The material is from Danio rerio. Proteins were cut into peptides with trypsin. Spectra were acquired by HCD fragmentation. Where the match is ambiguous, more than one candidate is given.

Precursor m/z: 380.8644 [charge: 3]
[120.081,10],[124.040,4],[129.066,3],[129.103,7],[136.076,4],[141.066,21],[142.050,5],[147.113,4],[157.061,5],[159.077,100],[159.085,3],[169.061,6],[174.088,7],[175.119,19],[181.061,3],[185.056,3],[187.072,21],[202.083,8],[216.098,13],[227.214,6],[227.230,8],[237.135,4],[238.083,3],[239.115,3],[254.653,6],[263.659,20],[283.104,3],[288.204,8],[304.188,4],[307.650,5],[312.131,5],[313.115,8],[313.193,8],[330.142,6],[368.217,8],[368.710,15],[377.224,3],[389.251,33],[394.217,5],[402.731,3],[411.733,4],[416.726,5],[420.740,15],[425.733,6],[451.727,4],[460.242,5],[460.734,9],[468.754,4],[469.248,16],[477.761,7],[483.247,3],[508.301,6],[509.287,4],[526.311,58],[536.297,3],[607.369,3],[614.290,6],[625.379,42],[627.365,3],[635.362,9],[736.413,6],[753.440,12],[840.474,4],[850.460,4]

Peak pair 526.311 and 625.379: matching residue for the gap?
A gap of 99.068 fits valine (V), residue mass 99.068.

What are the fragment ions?
  175.119 y1
  288.204 y2
  389.251 y3
  526.311 y4
  263.659 y4^2+
  625.379 y5
  313.193 y5^2+
  753.440 y6
  377.224 y6^2+
  840.474 y7
  420.740 y7^2+
  477.761 y8^2+
  187.072 b2
  508.301 y4-H2O
  509.287 y4-NH3
  254.653 y4-H2O^2+
  607.369 y5-H2O
  304.188 y5-H2O^2+
  736.413 y6-NH3
  368.217 y6-H2O^2+
  368.710 y6-NH3^2+
  411.733 y7-H2O^2+
  468.754 y8-H2O^2+
  469.248 y8-NH3^2+
  169.061 b2-H2O
  283.104 b3-H2O
  159.077 a2
  174.088 internal-NS-CO
  202.083 internal-NS
  216.098 internal-SQ
  237.135 internal-VH
  239.115 internal-HT
  312.131 internal-NSQ-H2O
  330.142 internal-NSQ

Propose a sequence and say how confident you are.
{"DANSQVHTLR": 0.99}